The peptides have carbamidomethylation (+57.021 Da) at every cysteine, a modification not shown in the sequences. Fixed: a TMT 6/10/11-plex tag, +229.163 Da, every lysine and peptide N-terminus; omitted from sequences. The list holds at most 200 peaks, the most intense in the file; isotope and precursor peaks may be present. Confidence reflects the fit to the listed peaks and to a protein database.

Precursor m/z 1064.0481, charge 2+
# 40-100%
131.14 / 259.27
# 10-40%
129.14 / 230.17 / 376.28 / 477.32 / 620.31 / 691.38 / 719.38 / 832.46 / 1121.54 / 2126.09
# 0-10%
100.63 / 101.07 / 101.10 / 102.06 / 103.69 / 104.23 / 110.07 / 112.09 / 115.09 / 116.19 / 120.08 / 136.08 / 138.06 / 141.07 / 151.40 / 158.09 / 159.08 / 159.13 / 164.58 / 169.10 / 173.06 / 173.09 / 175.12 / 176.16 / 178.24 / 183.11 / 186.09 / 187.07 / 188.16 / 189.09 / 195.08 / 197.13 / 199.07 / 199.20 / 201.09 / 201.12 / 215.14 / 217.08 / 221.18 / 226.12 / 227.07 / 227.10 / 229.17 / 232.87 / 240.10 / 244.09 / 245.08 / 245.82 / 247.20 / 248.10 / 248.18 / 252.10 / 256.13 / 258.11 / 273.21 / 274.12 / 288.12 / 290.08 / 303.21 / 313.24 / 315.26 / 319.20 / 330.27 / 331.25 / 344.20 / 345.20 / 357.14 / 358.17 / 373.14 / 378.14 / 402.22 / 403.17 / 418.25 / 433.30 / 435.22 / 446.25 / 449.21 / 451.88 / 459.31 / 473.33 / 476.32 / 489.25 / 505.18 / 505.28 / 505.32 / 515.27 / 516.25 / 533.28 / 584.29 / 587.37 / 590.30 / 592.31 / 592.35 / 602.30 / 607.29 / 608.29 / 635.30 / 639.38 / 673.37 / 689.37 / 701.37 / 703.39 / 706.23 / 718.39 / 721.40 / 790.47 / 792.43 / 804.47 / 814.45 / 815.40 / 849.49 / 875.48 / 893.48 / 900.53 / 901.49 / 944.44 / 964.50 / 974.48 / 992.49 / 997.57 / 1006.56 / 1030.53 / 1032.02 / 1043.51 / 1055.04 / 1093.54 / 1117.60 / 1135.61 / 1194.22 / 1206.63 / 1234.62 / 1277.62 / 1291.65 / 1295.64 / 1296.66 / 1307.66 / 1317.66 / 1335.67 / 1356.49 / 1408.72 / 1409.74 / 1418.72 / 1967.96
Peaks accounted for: 102.06 immonium E, 129.14 reporter ion, 131.14 reporter ion, 173.09 internal TA, 189.09 internal TS, 197.13 internal LT-18, 199.07 internal DT-18, 201.09 internal AE, 215.14 internal LT, 217.08 internal DT, 227.07 internal ED-18, 230.17 tag ion, 245.08 internal ED, 274.12 internal LC, 290.08 internal CE, 345.20 b1, 376.28 y1, 403.17 internal LCE, 418.25 a2, 446.25 b2, 459.31 y2-18, 477.32 y2, 505.28 a3, 515.27 b3-18, 516.25 internal LCEL, 533.28 b3, 592.31 a4, 592.35 y3, 602.30 b4-18, 620.31 b4, 691.38 a5, 701.37 b5-18, 703.39 y4-18, 719.38 b5, 721.40 y4, 792.43 y5, 804.47 a6, 814.45 b6-18, 832.46 b6, 893.48 y6, 964.50 a7, 974.48 b7-18, 992.49 b7, 1006.56 y7, 1055.04 p-18^2, 1093.54 a8, 1117.60 y8-18, 1121.54 b8, 1135.61 y8, 1206.63 a9, 1234.62 b9, 1277.62 y9-18, 1295.64 y9, 1317.66 b10-18, 1335.67 b10, 1408.72 y10, 1409.74 y10+i
Assignment: DTSSVLCELTAEDTK [very strong]
Modified residues: only the fixed ones
Monoisotopic mass: 2126.0819 Da
Share of listed intensity explained: 63%
Bonds covered: 14 of 14
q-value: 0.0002
Measured neutral mass: 2126.082 Da

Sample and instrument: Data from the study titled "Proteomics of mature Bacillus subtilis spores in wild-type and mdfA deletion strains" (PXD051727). This sample is of Bacillus subtilis PY79 origin. Sample details: strain: PY79; material: mature spores; extract: high pH reversed-phase peptide fraction; fraction: 1. Digested with trypsin. Which instrument? Orbitrap Fusion.